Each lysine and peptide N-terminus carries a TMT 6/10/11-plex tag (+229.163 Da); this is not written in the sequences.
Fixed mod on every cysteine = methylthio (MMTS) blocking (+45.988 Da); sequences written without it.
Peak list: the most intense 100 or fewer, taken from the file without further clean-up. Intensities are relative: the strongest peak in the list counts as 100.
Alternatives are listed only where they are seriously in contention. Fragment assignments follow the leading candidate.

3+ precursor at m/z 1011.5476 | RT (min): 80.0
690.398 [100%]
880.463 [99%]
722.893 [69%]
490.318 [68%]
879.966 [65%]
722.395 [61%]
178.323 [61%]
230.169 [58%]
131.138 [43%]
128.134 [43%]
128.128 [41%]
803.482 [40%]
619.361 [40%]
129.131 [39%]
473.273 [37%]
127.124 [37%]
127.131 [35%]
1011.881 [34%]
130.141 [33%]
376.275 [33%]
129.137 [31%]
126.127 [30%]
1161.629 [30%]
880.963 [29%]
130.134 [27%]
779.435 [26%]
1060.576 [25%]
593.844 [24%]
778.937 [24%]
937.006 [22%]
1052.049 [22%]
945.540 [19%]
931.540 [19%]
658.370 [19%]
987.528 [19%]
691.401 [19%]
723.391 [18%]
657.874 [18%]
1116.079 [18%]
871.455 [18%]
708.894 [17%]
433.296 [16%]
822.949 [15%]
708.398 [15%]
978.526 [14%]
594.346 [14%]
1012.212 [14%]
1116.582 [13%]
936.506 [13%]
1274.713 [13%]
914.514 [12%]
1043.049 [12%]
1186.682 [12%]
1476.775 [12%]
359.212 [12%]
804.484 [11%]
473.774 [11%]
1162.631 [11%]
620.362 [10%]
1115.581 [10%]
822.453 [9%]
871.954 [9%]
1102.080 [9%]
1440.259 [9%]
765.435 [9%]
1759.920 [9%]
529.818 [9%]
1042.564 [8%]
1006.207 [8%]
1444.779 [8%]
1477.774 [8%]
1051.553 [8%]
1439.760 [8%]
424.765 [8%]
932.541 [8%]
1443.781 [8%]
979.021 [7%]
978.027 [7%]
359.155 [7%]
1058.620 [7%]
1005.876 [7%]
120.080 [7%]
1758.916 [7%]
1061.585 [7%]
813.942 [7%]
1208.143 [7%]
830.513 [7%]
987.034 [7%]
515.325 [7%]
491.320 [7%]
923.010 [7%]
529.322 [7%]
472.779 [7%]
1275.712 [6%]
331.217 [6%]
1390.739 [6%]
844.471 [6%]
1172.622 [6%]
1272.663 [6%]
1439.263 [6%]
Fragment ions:
376.275  y1
433.296  y2
490.318  y3
619.361  y4
690.398  y5
803.482  y6
931.540  y7
1060.576  y8
1161.629  y9
1274.713  y10
1476.775  y12
359.212  b1
830.513  b3
945.540  b4
473.273  b4²⁺
1058.620  b5
529.818  b5²⁺
1186.682  b6
593.844  b6²⁺
657.874  b7²⁺
1443.781  b8
722.395  b8²⁺
778.937  b9²⁺
822.453  b10²⁺
1758.916  b11
879.966  b11²⁺
936.506  b12²⁺
987.034  b13²⁺
1051.553  b14²⁺
1115.581  b15²⁺
914.514  y7-NH3
1042.564  y8-H2O
813.942  b10-NH3²⁺
871.455  b11-NH3²⁺
978.027  b13-H2O²⁺
978.526  b13-NH3²⁺
1043.049  b14-NH3²⁺
331.217  a1
1005.876  prec-NH3³⁺
359.155  TEQ internal
230.169  tag ion
126.127  reporter
127.124  reporter
127.131  reporter
128.128  reporter
128.134  reporter
129.131  reporter
129.137  reporter
130.134  reporter
130.141  reporter
131.138  reporter
473.774  b4²⁺+i
491.320  y3+i
594.346  b6²⁺+i
620.362  y4+i
658.370  b7²⁺+i
691.401  y5+i
722.893  b8²⁺+i
723.391  b8²⁺+2i
779.435  b9²⁺+i
804.484  y6+i
822.949  b10²⁺+i
871.954  b11-NH3²⁺+i
880.463  b11²⁺+i
880.963  b11²⁺+2i
932.541  y7+i
937.006  b12²⁺+i
979.021  b13-NH3²⁺+i
1006.207  prec-NH3³⁺+i
1061.585  y8+i
1116.079  b15²⁺+i
1116.582  b15²⁺+2i
1162.631  y9+i
1275.712  y10+i
1444.779  b8+i
1477.774  y12+i
1759.920  b11+i
Possible peptides:
  ENKN[+0.9840]LQQEISDLTEQIAEGGK (0.98)
Elemental formula: C121[13C]12H221N30[15N]3O46 | Calculated mass: 3031.6282 Da | Backbone bonds with an ion: 19 of 20 | Residues the ladder does not order: N2-K3

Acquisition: Biological source: Mus musculus. The sample: strain: C57BL/6J; material: quadriceps muscle; extract: TiO2 phosphopeptide enrichment (acetyl-lysine flow-through); sex: female; mixed groups: young, aged, aged + Corylin, pooled reference. Proteins were proteolysed with trypsin. Measured on Orbitrap Fusion Lumos.